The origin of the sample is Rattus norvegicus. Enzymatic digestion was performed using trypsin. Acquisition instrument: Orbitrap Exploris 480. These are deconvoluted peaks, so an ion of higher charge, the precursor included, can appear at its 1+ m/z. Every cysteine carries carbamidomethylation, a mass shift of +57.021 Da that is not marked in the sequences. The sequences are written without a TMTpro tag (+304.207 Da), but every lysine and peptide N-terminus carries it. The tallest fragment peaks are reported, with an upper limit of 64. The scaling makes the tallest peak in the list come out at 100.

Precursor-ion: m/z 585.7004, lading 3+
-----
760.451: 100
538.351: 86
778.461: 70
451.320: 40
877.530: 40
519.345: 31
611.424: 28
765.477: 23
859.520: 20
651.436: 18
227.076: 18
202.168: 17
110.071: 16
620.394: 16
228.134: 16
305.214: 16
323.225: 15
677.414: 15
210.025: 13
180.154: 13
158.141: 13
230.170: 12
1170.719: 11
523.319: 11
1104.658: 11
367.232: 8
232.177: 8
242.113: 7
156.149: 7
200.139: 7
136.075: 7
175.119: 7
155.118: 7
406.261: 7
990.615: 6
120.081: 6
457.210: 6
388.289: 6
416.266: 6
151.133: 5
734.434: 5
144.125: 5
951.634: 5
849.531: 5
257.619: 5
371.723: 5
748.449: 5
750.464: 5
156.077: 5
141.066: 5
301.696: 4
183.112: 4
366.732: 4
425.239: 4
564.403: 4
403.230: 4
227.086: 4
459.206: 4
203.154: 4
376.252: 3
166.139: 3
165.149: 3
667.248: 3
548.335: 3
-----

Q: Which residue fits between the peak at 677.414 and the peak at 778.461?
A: Here the gap is 101.047, a match for threonine (T) with its residue mass of 101.048.

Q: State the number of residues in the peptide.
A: Residues: 11.

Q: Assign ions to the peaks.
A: internal LN-CO at 200.139, internal LN at 228.134, tag ion at 305.214, b(1) at 406.261, y(1) at 451.320, b(2) at 519.345, y(2) at 538.351, b(3) at 620.394, y(3) at 651.436, b(4) at 677.414, y(4)-NH3 at 748.449, a(5) at 750.464, b(5)-H2O at 760.451, y(4) at 765.477, b(5) at 778.461, a(6) at 849.531, b(6)-H2O at 859.520, b(6) at 877.530, b(7) at 990.615, b(8) at 1104.658

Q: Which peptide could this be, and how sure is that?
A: TITGTVLNISK
Estimated confidence: 0.99

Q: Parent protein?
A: Ribosomal L1 domain-containing protein 1 (Rsl1d1, Q7TQ86), residues 166 to 176.

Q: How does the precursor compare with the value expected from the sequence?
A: Computed m/z 585.7006, giving -0.3 ppm error.

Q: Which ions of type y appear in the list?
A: y1, y2, y3 and y4.